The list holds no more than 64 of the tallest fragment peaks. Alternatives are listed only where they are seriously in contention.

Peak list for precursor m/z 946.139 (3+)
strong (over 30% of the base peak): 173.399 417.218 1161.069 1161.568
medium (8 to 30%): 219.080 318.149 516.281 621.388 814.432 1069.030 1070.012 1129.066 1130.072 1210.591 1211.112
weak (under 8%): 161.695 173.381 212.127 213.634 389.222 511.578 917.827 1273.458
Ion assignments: [(1161.568, "y_21++ M+1"), (1161.069, "y_21++"), (417.218, "b_4+"), (1069.030, "y_19++"), (621.388, "y_5+"), (516.281, "b_5+"), (1210.591, "y_22++"), (219.080, "b_2+"), (318.149, "b_3+"), (1129.066, "y_21-CH4SO++"), (389.222, "a_4+")]
Suggested sequence: AM(+15.99)VVVPSPM(+15.99)GGDYTVYSSTQIPHVLR 60%
Neutral mass: 2835.395 Da

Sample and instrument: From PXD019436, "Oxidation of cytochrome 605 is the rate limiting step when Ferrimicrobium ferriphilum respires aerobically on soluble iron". The specimen is from Ferrimicrobium acidiphilum DSM 19497. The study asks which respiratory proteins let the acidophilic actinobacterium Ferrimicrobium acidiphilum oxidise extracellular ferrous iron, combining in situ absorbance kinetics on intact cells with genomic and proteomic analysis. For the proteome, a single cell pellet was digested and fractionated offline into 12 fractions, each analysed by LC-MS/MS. The protease used was trypsin. The instrument in this experiment was Orbitrap Fusion; ions were fragmented by HCD.